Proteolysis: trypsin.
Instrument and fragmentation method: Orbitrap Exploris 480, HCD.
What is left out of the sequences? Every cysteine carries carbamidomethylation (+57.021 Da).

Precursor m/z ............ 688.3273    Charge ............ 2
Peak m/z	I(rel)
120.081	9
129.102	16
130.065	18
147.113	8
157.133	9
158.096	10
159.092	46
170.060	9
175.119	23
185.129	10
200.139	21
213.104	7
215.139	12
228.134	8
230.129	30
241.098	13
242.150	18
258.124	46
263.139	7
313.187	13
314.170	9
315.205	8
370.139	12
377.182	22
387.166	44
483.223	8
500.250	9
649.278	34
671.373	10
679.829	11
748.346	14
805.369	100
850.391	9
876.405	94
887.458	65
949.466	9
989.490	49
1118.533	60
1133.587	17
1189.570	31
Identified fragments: 175.119 -> y1, 649.278 -> y5, 748.346 -> y6, 805.369 -> y7, 876.405 -> y8, 989.490 -> y9, 1118.533 -> y10, 1189.570 -> y11, 258.124 -> b2, 387.166 -> b3, 500.250 -> b4, 230.129 -> a2, 157.133 -> LA-CO internal, 185.129 -> LA internal, 228.134 -> AGV internal, 314.170 -> AEL internal, 159.092 -> imm. W
Rank 1: WAELAGVSEEER
Assignment confidence: almost certain, 99%
Calculated monoisotopic mass: 1374.6416 Da; Intensity explained: 65%; Bonds covered: 8 of 11; Measured neutral mass: 1374.640 Da
Further peaks fit a co-eluting peptide: IQALVDAGEYPAK (2+), giving 147.113 -> y1, 242.150 -> b2, 313.187 -> b3, 315.205 -> y3, 850.391 -> y8, 949.466 -> y9, 1133.587 -> y11